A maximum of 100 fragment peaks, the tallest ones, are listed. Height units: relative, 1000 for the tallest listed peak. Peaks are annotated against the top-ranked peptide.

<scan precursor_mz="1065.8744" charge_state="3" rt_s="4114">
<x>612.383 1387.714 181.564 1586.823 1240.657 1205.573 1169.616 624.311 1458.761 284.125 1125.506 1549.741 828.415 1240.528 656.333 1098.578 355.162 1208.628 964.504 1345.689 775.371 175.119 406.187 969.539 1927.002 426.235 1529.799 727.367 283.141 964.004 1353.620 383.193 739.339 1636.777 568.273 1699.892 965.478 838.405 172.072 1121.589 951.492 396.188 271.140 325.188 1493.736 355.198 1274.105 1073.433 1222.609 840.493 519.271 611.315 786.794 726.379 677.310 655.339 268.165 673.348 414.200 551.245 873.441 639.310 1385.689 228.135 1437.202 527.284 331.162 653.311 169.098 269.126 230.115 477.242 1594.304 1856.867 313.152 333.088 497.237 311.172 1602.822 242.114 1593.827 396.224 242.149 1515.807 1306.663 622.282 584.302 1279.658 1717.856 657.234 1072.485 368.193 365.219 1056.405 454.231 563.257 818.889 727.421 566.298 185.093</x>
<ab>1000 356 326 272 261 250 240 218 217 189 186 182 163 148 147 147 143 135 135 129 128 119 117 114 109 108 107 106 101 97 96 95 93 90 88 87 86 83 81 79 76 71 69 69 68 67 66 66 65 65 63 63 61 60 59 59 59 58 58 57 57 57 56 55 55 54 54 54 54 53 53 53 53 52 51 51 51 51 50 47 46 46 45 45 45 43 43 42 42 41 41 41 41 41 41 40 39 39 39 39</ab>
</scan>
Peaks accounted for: 175.119 -> y1 | 477.242 -> y4 | 624.311 -> y5 | 739.339 -> y6 | 838.405 -> y7 | 951.492 -> y8 | 1121.589 -> y9 | 1208.628 -> y10 | 1345.689 -> y11 | 673.348 -> y11++ | 1515.807 -> y12 | 1602.822 -> y13 | 1927.002 -> y16 | 964.004 -> y16++ | 1222.609 -> y21++ | 169.098 -> b2 | 355.162 -> b4 | 454.231 -> b5 | 568.273 -> b6 | 639.310 -> b7 | 551.245 -> b6-NH3 | 622.282 -> b7-NH3 | 426.235 -> a5 | 611.315 -> a7 | 964.504 -> y16++ iso1
Matches: {"APADVNAIADETTPLNSK[+42.0106]HSK[+42.0106]IVDFTNSR": "90%"}
Formula: C137H219N39O49; Intensity explained: 22%; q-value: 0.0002; Species: Saccharomyces cerevisiae; Neutral mass: 3194.601 Da

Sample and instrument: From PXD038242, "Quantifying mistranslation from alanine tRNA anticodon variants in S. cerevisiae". The sample derives from Saccharomyces cerevisiae. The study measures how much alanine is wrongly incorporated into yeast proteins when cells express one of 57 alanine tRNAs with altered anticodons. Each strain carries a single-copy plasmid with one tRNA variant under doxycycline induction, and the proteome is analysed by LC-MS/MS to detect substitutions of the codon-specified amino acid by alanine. Peptides were produced with trypsin as the protease. The mass spectrometer used was Orbitrap Eclipse, with HCD as the fragmentation method.